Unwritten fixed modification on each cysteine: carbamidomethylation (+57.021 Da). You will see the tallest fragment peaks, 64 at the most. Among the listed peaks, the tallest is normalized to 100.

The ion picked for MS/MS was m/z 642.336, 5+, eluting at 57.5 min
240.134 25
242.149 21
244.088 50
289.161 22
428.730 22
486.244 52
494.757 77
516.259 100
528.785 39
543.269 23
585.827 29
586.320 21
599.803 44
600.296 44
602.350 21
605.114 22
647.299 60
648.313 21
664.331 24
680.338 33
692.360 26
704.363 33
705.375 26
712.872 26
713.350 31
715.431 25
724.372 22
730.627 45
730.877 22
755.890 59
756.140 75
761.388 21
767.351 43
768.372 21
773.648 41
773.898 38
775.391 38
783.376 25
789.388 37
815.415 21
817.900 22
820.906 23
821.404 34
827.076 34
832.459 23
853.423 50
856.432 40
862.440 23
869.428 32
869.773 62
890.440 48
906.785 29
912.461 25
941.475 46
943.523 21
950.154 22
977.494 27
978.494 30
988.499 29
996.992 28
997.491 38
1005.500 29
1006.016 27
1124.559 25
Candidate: RMLDMKVNPIQGLASKWDYEKNEWKK - 0.99
Chemical formula: C144H227N39O40S2
Intensity explained: 38%
Protein: Cytochrome c oxidase subunit 4 isoform 1, mitochondrial (COX4I1, P13073)
Location: 144-169
Precursor neutral mass: 3206.644 Da
Order not fixed by the main ion series: R1-D4, V7-N8, P9-I10, S15-K16, W17-D18, Y19-E20, N22-W24
Fragment ions:
240.134 25 unassigned
242.149 21 int. GLA
244.088 50 unassigned
289.161 22 unassigned
428.730 22 b7-H2O++
486.244 52 b8-NH3++
494.757 77 b8++
516.259 100 b4+
528.785 39 unassigned
543.269 23 unassigned
585.827 29 unassigned
586.320 21 unassigned
599.803 44 unassigned
600.296 44 unassigned
602.350 21 unassigned
605.114 22 unassigned
647.299 60 b5+
648.313 21 unassigned
664.331 24 unassigned
680.338 33 unassigned
692.360 26 b12++
704.363 33 y5+
705.375 26 unassigned
712.872 26 unassigned
713.350 31 y10++
715.431 25 unassigned
724.372 22 unassigned
730.627 45 unassigned
730.877 22 unassigned
755.890 59 unassigned
756.140 75 unassigned
761.388 21 unassigned
767.351 43 unassigned
768.372 21 y11-H2O++
773.648 41 unassigned
773.898 38 unassigned
775.391 38 b6+
783.376 25 unassigned
789.388 37 unassigned
815.415 21 unassigned
817.900 22 unassigned
820.906 23 y12++
821.404 34 y12++ M+1
827.076 34 unassigned
832.459 23 y6+
853.423 50 unassigned
856.432 40 y13++
862.440 23 unassigned
869.428 32 unassigned
869.773 62 unassigned
890.440 48 unassigned
906.785 29 unassigned
912.461 25 unassigned
941.475 46 y15++
943.523 21 unassigned
950.154 22 unassigned
977.494 27 unassigned
978.494 30 b24+++
988.499 29 b8+
996.992 28 y16-NH3++
997.491 38 y16-NH3++ M+1
1005.500 29 y16++
1006.016 27 unassigned
1124.559 25 y8+

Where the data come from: The specimen is from Homo sapiens. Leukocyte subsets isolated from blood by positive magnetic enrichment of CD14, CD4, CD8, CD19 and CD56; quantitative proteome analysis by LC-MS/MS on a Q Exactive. Experimental condition: clinical group: rheumatoid arthritis; material: CD14+ monocytes; method: LC-MS/MS Q Exactive. Digestion was done with trypsin. Fragmentation | HCD.